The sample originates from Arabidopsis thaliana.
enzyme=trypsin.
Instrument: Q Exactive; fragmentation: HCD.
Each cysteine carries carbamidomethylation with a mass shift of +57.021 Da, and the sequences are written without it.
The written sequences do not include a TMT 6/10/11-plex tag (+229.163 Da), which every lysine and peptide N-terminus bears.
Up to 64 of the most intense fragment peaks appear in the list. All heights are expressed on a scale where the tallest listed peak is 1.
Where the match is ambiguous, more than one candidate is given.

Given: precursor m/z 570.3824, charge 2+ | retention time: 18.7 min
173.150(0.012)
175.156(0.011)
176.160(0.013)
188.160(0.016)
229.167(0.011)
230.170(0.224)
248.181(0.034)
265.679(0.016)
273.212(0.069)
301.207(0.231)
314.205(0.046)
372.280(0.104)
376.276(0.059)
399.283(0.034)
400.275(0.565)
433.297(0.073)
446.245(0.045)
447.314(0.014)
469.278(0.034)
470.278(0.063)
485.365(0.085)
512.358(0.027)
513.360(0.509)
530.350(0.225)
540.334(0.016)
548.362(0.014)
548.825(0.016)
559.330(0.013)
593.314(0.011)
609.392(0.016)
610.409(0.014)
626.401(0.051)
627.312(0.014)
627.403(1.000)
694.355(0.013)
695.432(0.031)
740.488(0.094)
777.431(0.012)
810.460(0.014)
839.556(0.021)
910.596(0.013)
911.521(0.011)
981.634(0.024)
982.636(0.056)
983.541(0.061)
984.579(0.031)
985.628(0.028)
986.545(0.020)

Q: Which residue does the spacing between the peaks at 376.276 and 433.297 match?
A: The observed gap, 57.021, agrees with the residue mass of glycine (G), 57.021.

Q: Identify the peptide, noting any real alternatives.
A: AVIPPGK (99%)

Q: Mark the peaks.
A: 230.170 (intact tag), 273.212 (a1), 301.207 (b1), 314.205 (y4++), 372.280 (a2), 376.276 (y1), 400.275 (b2), 433.297 (y2), 485.365 (a3), 513.360 (b3), 530.350 (y3), 609.392 (y4-H2O), 610.409 (b4), 627.403 (y4), 740.488 (y5), 839.556 (y6)

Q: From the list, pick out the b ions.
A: b1, b2, b3 and b4.